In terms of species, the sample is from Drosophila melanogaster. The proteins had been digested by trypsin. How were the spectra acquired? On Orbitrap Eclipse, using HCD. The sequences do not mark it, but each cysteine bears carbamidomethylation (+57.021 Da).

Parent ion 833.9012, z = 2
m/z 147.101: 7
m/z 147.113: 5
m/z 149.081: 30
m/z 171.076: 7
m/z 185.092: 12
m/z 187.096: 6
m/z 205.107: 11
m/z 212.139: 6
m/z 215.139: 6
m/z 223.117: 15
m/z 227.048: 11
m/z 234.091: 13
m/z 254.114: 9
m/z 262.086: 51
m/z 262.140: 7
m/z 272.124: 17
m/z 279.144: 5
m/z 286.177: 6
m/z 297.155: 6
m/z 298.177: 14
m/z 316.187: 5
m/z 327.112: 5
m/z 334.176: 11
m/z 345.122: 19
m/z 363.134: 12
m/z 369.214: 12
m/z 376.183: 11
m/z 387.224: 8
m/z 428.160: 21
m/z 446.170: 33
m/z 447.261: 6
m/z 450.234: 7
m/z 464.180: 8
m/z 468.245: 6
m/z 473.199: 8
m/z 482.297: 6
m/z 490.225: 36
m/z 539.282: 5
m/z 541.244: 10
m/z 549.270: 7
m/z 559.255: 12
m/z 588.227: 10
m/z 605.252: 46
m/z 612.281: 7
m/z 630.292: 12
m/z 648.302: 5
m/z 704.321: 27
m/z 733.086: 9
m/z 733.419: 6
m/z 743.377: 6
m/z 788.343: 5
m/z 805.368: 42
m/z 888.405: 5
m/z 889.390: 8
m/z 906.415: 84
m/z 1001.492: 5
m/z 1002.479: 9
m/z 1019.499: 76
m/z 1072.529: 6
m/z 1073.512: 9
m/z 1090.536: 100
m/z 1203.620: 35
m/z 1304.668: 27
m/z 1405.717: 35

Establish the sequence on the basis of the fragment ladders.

Precursor neutral mass is 1665.788 Da (m/z 833.9012, charge state 2+).

y fragments, read from the C-terminus, starting with one water and one proton (19.018):
y1 147.113: +128.095 = K
y2 262.140: +115.027 = D
y3 376.183: +114.043 = N
y4 490.225: +114.042 = N
y5 605.252: +115.027 = D
y6 704.321: +99.069 = V
y7 805.368: +101.047 = T
y8 906.415: +101.047 = T
y9 1019.499: +113.084 = L/I
y10 1090.536: +71.037 = A
y11 1203.620: +113.084 = L/I
y12 1304.668: +101.048 = T
y13 1405.717: +101.049 = T
Mass difference, last y ion to MH+: 261.08 = perhaps C(+57.02) + T, or M(+15.99) + N (order unknown)

Reading from the N-terminal end, the b series starts at a proton (1.007):
b2 262.086: +261.079 = perhaps C(+57.02) + T, or M(+15.99) + N (order unknown)
b3 363.134: +101.048 = T
b4 464.180: +101.046 = T
b6 648.302: +184.122 = perhaps A + L/I (order unknown)

From these steps alone: [261.079]TTLALTTVDNNDK. Read L as L or I.

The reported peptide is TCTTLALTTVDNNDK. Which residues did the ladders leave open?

261.079 Da is TC[+57.0215], whose residues add up to 261.078.
Its calculated mass is 1665.788 Da, and the precursor gives 1665.788.

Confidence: very strong
Labelled peaks:
y1	147.113
internal TL	215.139
a2	234.091
b2	262.086
y2	262.140
internal TLA	286.177
internal TTL-H2O	298.177
internal TTL	316.187
b3-H2O	345.122
b3	363.134
y3	376.183
internal TTLA	387.224
b4-H2O	446.170
b4	464.180
y4-NH3	473.199
y4	490.225
b5-H2O	559.255
y5-NH3	588.227
y5	605.252
b6-H2O	630.292
b6	648.302
y6	704.321
b7-H2O	743.377
y7-NH3	788.343
y7	805.368
y8-H2O	888.405
y8-NH3	889.390
y8	906.415
y9-H2O	1001.492
y9-NH3	1002.479
y9	1019.499
y10-H2O	1072.529
y10-NH3	1073.512
y10	1090.536
y11	1203.620
y12	1304.668
y13	1405.717